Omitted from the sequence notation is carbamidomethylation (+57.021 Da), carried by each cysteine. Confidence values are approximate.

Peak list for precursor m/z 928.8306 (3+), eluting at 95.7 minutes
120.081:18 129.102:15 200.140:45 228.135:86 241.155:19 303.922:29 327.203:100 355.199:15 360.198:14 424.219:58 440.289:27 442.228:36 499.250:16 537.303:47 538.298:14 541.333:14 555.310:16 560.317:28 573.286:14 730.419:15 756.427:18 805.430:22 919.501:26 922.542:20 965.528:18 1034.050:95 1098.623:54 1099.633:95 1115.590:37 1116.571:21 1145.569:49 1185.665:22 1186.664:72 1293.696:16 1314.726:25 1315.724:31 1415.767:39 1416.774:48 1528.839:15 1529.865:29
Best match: [+27.9949]-LVNSLYPEGSKPVKVPENPPSMVFK
Probability correct: 40%
Runners-up: something else (confidence 60%)
Neutral mass: 2783.470 Da
Interpreted peaks:
120.081 18 F immonium
129.102 15 y1-H2O
200.140 45 ?
228.135 86 ?
241.155 19 b2
303.922 29 ?
327.203 100 a3
355.199 15 b3
360.198 14 ?
424.219 58 b4-H2O
440.289 27 ?
442.228 36 b4
499.250 16 int(PEGSK)
537.303 47 b5-H2O
538.298 14 ?
541.333 14 ?
555.310 16 b5
560.317 28 ?
573.286 14 y10++
730.419 15 ?
756.427 18 ?
805.430 22 y7
919.501 26 ?
922.542 20 ?
965.528 18 ?
1034.050 95 y19++
1098.623 54 ?
1099.633 95 ?
1115.590 37 y20++
1116.571 21 ?
1145.569 49 y10
1185.665 22 ?
1186.664 72 ?
1293.696 16 ?
1314.726 25 ?
1315.724 31 ?
1415.767 39 ?
1416.774 48 ?
1528.839 15 ?
1529.865 29 ?

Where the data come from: This one is from Mus musculus. Recorded for this sample: genotype: wild type; health: healthy. The digest was prepared with trypsin. Instrument: Q Exactive HF-X (fragmentation by HCD).